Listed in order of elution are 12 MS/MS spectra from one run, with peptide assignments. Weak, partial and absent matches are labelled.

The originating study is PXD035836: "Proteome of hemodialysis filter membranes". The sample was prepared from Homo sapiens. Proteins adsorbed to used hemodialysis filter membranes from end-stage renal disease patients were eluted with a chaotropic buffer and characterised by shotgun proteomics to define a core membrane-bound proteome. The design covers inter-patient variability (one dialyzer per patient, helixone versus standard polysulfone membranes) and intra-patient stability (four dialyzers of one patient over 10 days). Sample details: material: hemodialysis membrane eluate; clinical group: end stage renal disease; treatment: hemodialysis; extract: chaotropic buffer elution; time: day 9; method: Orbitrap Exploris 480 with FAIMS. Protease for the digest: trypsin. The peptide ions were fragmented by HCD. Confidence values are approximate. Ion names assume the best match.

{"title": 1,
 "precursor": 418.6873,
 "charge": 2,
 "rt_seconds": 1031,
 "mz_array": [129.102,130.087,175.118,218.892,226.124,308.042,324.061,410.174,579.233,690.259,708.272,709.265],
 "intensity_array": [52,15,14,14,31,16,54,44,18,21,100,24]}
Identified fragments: 708.272: y_6, 690.259: b_6, 129.102: y_1-18, 130.087: y_1-17, 410.174: prec-17^2
Match: KDSDDEK
Match confidence: leaning, 70%

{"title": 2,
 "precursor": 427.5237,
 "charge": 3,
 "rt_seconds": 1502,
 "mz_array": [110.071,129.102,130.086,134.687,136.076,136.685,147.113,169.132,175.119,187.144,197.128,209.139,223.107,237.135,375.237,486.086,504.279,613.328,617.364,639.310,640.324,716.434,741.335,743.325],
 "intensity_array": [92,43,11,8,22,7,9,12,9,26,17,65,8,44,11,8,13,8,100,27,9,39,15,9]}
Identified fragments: nothing assigned
Match: none found

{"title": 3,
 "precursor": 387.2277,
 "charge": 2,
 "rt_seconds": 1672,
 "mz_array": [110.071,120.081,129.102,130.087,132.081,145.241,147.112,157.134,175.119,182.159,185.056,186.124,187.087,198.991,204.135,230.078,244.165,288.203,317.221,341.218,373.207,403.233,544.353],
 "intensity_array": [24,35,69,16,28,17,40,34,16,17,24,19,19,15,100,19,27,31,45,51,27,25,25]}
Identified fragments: nothing assigned
Match: unknown

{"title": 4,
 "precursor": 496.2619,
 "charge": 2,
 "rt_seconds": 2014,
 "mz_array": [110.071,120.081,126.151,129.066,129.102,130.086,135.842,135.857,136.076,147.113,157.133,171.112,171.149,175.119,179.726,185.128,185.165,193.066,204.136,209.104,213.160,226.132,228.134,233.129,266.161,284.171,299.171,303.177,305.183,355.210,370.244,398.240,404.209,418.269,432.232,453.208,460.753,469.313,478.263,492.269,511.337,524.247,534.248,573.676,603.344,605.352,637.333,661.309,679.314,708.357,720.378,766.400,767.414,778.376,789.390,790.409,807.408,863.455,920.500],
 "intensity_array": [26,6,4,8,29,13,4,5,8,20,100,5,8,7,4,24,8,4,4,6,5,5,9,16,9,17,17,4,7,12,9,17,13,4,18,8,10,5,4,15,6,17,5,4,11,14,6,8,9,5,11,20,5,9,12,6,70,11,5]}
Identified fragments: 147.113: y_1 +K, 204.136: y_2 +G, 305.183: y_3 +T, 418.269: y_4 +L, 603.344: y_6 +NA, 766.400: y_7 +Y, 863.455: y_8 +P, 432.232: y_8^2, 129.066: b_2 +GA, 129.102: y_1-18, 130.086: y_1-17, 136.076: Y immonium
Match: GAPYNALTGK
Match confidence: fairly confident, 95%
Error: -4.2 ppm | Source protein: Neudesin (NENF, Q9UMX5)

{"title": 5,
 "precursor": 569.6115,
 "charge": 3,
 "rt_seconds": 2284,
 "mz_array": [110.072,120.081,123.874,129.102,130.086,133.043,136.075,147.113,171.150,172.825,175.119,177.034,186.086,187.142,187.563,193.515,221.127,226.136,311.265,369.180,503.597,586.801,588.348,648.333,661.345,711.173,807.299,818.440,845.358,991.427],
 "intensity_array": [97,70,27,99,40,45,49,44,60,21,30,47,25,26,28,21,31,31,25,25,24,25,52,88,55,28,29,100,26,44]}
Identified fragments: nothing assigned
Match: unidentified

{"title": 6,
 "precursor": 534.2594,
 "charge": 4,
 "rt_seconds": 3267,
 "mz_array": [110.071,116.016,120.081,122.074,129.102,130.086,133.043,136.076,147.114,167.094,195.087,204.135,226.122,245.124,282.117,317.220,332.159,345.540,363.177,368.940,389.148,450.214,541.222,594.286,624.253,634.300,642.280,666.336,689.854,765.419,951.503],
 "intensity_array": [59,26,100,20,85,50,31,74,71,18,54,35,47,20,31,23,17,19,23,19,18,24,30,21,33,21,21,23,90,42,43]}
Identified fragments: 147.114: y_1 +K, 666.336: y_5, 765.419: y_6 +V, 951.503: y_7 +W, 689.854: y_11^2, 195.087: b_2 +GH, 282.117: b_3 +S, 541.222: b_5 +VC[+57.0215], 129.102: y_1-18, 130.086: y_1-17, 363.177: b_4-18, 624.253: b_6-18, 167.094: a_2, 110.071: H immonium, 133.043: C(cam) immonium, 136.076: Y immonium
Match: GHSVC[+57.0215]TNPSDKWVQDYIK
Match confidence: fairly confident, 90%
Error: +6.3 ppm | Source protein: C-C motif chemokine 14 (CCL14, Q16627)

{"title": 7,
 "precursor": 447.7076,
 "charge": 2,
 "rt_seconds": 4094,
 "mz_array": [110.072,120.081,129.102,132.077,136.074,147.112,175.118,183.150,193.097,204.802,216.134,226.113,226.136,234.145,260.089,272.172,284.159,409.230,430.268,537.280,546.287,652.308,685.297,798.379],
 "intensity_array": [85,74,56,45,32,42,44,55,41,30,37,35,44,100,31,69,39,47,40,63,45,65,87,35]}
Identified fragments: nothing assigned
Match: no peptide assigned

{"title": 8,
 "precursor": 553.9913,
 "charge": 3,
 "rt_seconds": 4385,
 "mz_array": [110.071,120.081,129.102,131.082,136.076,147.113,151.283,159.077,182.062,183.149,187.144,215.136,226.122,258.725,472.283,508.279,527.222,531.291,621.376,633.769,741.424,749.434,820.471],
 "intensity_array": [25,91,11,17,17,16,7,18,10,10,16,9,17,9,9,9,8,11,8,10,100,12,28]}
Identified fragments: 531.291: y_4, 741.424: y_6 +PL, 621.376: b_6, 749.434: b_7 +Q, 820.471: b_8 +A, 110.071: H immonium
Match: ALHSVLQAVPLNELR
Match confidence: fairly confident, 90%
Error: +3.2 ppm | Source protein: 26S proteasome non-ATPase regulatory subunit 5 (PSMD5, Q16401)

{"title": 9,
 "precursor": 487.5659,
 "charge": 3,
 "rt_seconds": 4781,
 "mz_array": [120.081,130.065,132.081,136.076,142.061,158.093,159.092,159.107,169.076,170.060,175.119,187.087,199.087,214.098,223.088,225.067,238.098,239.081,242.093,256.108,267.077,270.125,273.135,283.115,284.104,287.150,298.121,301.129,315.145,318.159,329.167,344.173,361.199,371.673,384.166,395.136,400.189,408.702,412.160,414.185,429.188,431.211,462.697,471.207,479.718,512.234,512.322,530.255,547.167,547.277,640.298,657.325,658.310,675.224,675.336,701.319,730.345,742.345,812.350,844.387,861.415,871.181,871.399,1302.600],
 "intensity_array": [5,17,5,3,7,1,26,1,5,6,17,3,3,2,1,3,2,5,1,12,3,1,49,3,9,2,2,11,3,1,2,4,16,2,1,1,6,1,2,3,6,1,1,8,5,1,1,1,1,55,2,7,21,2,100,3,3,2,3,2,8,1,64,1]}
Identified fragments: nothing assigned
Match: no reliable match

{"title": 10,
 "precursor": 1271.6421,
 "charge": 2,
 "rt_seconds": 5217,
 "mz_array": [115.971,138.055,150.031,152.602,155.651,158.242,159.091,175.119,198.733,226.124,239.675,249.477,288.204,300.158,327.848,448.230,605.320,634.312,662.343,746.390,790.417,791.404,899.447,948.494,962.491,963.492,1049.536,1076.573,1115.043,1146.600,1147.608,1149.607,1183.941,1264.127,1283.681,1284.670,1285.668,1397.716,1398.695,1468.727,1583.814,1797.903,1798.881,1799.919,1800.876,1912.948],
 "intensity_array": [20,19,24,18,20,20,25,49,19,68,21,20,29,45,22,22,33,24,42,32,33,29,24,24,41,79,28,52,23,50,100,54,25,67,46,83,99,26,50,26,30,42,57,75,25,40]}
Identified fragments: 175.119: y_1 +R, 288.204: y_2 +L, 605.320: y_5 +TSE, 662.343: y_6 +G, 790.417: y_7 +Q, 962.491: y_9 +TA, 1146.600: y_11 +AL, 1283.681: y_12 +H, 300.158: b_3 +LGE, 746.390: b_6 +FWL, 899.447: b_8-18, 159.091: W immonium
Match: LGEFWLGNDNIHALTAQGTSELR
Match confidence: fairly confident, 90%
Error: +3.3 ppm | Source protein: Ficolin-2 (FCN2, Q15485)

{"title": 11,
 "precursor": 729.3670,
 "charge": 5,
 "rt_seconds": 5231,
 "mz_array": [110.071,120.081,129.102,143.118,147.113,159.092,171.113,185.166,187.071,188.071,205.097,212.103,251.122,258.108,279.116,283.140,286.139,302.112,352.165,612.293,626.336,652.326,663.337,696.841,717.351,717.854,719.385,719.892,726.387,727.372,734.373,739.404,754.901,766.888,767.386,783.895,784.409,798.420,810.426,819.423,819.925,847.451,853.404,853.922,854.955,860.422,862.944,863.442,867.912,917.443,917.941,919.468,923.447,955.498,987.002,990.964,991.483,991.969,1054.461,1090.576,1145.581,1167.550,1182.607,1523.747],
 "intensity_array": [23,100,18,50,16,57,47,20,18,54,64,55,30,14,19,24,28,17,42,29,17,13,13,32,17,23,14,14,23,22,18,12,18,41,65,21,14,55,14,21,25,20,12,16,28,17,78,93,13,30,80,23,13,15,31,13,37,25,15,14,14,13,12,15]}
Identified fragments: nothing assigned
Match: unassigned

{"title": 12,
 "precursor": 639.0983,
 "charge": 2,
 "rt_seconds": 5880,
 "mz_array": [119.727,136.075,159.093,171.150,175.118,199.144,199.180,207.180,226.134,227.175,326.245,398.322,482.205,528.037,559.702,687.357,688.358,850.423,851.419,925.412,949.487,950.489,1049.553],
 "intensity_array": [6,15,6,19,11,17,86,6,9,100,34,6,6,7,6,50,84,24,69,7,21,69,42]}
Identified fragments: nothing assigned
Match: no confident match